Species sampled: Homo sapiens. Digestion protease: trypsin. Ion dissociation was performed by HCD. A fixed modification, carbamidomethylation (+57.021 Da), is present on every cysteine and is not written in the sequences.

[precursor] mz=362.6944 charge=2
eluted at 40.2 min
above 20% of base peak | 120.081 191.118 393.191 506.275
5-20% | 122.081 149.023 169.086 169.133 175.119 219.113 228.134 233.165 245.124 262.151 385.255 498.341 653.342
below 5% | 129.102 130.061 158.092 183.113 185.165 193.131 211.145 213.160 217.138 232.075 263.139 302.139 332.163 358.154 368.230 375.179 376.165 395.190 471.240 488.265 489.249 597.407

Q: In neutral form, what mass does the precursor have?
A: It is 723.374 Da, since (m/z − 1.00728) × 2 gives that value.

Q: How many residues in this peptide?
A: 6 residues long.

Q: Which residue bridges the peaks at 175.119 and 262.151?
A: gap=87.032; residue=serine (S); residue mass=87.032

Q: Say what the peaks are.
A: 175.119 is y1 +R, 262.151 is y2 +S, 393.191 is y3 +M, 506.275 is y4 +L, 653.342 is y5 +F, 219.113 is b2 +AF, 158.092 is y1-NH3, 245.124 is y2-NH3, 375.179 is y3-H2O, 376.165 is y3-NH3, 488.265 is y4-H2O, 489.249 is y4-NH3, 191.118 is a2, 332.163 is LMS internal, 120.081 is immonium F

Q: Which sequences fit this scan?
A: AFLMSR (very strong, 99%)

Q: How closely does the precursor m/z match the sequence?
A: The calculated value is m/z 362.6942, and the resulting error is +0.6 ppm.